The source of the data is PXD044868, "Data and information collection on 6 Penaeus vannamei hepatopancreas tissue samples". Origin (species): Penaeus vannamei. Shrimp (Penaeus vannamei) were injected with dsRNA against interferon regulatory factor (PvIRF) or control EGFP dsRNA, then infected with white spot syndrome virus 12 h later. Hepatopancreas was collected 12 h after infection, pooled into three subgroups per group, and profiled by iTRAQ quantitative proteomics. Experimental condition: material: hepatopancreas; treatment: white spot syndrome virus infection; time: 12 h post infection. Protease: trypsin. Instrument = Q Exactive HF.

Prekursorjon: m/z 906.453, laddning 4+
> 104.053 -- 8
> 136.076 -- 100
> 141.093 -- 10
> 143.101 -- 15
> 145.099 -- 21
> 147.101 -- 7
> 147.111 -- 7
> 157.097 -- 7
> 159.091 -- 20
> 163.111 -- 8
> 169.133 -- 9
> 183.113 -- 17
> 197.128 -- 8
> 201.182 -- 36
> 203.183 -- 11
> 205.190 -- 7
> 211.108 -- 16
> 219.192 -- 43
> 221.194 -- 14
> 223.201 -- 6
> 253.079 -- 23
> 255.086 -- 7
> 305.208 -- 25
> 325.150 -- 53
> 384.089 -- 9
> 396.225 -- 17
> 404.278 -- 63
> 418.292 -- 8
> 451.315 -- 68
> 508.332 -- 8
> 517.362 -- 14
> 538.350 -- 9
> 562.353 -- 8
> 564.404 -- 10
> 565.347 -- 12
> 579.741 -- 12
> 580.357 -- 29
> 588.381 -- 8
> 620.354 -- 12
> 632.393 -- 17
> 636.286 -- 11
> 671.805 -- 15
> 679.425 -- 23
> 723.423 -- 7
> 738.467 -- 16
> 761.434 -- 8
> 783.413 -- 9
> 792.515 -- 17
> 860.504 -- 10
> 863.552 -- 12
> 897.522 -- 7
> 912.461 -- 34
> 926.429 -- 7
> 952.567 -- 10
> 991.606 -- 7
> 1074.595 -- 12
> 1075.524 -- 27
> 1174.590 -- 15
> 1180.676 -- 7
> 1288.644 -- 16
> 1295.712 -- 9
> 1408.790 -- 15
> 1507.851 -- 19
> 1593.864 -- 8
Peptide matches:
1. [+304.2054]-VSEYEYVGGYYGAC[+57.0215]NEELMLQALVEK[+304.2054], probability 99%
Chemical formula: C148[13C]14H248N36[15N]2O51S2; Monoisotopic mass: 3621.7832 Da; Intensity explained: 41%; Protein: Dipeptidyl peptidase 1 (C7M84_002197, A0A423TRJ6); Organism: Penaeus vannamei; Measured neutral mass: 3621.783 Da; Order not shown by the fragments: S2-E3, Y10-L20
Interpreted peaks:
mz,ion
104.05,immonium M
136.08,immonium Y
157.10,internal VG
404.28,b1+
451.32,y1+
562.35,y2-H2O+
580.36,y2+
620.35,b3+
679.43,y3+
783.41,b4+
792.52,y4+
863.55,y5+
912.46,b5+
991.61,y6+
1075.52,b6+
1174.59,b7+
1288.64,b9+